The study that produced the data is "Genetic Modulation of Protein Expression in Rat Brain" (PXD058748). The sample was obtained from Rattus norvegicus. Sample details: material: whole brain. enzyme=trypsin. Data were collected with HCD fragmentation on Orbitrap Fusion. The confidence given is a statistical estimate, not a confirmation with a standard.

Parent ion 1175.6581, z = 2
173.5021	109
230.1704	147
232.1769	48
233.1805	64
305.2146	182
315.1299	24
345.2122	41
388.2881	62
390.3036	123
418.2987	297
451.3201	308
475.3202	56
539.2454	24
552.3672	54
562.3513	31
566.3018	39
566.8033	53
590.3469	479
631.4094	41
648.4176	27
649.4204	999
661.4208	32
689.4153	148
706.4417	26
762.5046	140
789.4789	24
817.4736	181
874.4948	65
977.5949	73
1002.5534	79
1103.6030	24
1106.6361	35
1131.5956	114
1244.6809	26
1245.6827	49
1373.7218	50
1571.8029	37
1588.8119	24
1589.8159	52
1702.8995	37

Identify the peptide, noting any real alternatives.
1. (+304.21)-IGDVQGQELESQLPTK(+304.21) | almost certain

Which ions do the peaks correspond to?
y3+ 649.4204 | b3+ 590.3469 | y1+ 451.3201 | b1+ 418.2987 | tag ion 305.2146 | b5+ 817.4736 | b4+ 689.4153 | y4+ 762.5046 | a1+ 390.3036 | b8+ 1131.5956 | b7+ 1002.5534 | y6+ 977.5949 | b6+ 874.4948 | b2+ 475.3202 | y2+ 552.3672 | b10+ 1373.7218 | y3-H2O+ 631.4094 | y7+ 1106.6361 | a4+ 661.4208 | a3+ 562.3513 | b9+ 1244.6809 | b12+ 1588.8119 | a5+ 789.4789 | a8+ 1103.6030 | int GQE 315.1299